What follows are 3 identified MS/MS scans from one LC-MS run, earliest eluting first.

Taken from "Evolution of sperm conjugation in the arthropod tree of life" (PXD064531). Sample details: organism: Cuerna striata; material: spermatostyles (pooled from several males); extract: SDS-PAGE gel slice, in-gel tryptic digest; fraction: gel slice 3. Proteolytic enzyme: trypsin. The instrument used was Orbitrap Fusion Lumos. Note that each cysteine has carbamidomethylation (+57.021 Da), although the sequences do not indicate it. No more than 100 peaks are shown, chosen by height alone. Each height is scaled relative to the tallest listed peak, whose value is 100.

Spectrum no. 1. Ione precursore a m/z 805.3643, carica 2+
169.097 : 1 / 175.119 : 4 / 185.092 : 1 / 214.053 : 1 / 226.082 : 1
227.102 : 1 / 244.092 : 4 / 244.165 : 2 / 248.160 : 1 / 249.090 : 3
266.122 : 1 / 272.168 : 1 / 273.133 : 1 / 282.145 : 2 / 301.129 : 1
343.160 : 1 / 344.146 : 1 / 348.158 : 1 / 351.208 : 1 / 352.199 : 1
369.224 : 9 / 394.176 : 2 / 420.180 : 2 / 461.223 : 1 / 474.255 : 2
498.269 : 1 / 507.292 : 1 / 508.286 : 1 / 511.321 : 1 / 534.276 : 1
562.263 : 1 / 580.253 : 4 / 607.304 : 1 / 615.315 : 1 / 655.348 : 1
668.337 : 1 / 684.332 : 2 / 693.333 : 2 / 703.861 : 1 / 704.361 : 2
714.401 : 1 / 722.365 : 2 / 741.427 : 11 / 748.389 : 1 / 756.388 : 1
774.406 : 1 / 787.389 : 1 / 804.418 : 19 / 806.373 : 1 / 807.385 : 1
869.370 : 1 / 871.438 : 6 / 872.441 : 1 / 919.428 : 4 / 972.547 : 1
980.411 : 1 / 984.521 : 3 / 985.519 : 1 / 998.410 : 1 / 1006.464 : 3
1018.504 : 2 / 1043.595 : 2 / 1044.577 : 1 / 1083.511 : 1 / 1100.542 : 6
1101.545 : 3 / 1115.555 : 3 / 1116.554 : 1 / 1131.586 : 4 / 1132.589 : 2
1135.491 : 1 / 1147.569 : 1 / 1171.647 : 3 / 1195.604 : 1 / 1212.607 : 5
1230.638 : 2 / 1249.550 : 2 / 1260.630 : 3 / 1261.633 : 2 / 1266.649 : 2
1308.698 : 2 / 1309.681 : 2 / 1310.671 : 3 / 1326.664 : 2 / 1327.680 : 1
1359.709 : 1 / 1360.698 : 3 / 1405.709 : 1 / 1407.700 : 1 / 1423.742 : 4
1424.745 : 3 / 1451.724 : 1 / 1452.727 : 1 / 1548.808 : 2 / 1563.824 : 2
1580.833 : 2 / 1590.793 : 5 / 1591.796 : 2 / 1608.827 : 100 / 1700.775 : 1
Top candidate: SSSVNESPEIWCSK
Confidence: 90%
Bonds covered: 7 of 13 | From protein: Cilia- and flagella-associated protein 69 ARM repeats domain-containing protein (g.13508, A0A1B6FEC5)
Ion assignments:
919.428 y7
580.253 y4
244.092 b3-H2O
1006.464 y8
394.176 y3
1249.550 y10
693.333 y5
1135.491 y9
343.160 b4-H2O

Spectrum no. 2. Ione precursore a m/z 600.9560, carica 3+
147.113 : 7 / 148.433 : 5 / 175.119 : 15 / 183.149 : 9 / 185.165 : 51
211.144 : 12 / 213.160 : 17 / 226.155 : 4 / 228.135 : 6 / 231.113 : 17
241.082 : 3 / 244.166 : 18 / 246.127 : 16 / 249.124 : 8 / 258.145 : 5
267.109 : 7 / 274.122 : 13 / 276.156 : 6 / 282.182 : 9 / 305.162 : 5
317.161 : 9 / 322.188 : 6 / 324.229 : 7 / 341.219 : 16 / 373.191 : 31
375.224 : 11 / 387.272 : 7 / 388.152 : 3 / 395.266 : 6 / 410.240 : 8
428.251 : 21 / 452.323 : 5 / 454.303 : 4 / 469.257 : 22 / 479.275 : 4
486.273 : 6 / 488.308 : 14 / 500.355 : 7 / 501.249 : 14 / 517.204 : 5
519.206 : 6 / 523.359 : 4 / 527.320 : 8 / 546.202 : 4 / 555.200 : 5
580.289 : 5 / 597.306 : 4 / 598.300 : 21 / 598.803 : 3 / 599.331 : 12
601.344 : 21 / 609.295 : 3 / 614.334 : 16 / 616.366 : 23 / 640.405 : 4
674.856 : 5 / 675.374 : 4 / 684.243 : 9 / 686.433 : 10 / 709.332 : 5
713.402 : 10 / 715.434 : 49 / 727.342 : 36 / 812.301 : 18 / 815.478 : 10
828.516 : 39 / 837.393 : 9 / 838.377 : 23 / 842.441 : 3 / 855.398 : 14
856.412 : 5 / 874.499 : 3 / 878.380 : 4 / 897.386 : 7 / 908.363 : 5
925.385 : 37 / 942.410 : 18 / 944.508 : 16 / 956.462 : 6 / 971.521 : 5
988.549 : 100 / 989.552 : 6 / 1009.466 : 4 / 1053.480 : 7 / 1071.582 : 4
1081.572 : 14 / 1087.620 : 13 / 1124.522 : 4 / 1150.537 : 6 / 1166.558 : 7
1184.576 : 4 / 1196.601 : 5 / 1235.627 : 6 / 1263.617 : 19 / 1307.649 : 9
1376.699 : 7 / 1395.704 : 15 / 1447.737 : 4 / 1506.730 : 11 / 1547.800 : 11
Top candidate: EFEAQDHEEWLLVR
Confidence: 90%
Bonds covered: 9 of 13 | From protein: DUF4200 domain-containing protein (g.31180, A0A1B6FM39)
Ion assignments:
944.508 y7
1395.704 y11
175.119 y1
1081.572 y8
1506.730 y12-H2O
686.433 y5
815.478 y6
1307.649 y10-NH3
249.124 a2
387.272 y3
500.355 y4
1196.601 y9
388.152 b3-H2O
Another precursor seems to contribute: IVCLVQIVEK (2+), giving y1 147.113, b2 213.160, y2 276.156, b3 373.191, y3 375.224, b4 486.273, y4 488.308, y5 616.366, b6 713.402, y6 715.434, y7 828.516, y8 988.549, y9 1087.620

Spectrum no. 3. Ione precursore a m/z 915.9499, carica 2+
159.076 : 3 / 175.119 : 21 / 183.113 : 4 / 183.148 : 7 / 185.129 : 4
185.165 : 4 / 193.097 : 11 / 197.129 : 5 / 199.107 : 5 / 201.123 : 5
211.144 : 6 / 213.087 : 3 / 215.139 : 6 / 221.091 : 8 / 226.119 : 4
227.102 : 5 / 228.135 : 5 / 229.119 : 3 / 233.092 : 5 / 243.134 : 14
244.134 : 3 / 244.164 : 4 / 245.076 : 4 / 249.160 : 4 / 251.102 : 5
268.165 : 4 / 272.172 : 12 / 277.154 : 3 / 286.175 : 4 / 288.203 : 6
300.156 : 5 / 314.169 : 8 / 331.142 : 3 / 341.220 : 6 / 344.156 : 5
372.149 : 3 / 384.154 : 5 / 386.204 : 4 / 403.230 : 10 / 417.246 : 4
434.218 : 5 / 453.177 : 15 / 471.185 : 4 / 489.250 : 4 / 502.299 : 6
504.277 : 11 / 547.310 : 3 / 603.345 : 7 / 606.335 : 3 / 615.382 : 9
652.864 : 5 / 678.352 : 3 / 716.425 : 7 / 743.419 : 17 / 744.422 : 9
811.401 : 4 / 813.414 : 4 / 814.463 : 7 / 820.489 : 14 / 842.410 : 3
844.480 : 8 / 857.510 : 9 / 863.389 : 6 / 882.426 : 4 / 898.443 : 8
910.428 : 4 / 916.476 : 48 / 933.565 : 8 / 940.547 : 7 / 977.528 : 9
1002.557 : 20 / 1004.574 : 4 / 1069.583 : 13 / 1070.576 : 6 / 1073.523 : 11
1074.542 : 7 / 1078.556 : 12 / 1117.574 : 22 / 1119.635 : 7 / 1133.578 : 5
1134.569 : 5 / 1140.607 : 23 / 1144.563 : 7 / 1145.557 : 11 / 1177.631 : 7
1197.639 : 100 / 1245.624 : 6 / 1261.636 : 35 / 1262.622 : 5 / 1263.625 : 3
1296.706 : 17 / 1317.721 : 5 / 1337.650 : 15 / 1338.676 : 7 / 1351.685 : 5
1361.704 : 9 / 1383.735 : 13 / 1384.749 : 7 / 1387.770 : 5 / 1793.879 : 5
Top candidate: GYYSVGAEM[+15.9949]IELVLDR
Confidence: 99%
Bonds covered: 10 of 15 | From protein: Tubulin alpha chain (g.28704, A0A1B6G5S4)
Ion assignments:
1197.639 y11-CH4SO
1261.636 y11
175.119 y1
1296.706 y12-CH4SO
453.177 b4-H2O
1069.583 y9-CH4SO
193.097 a2
403.230 y3
615.382 y5
857.510 y7
221.091 b2
940.547 y8-CH4SO
502.299 y4
384.154 b3
1133.578 y9
386.204 y3-NH3
471.185 b4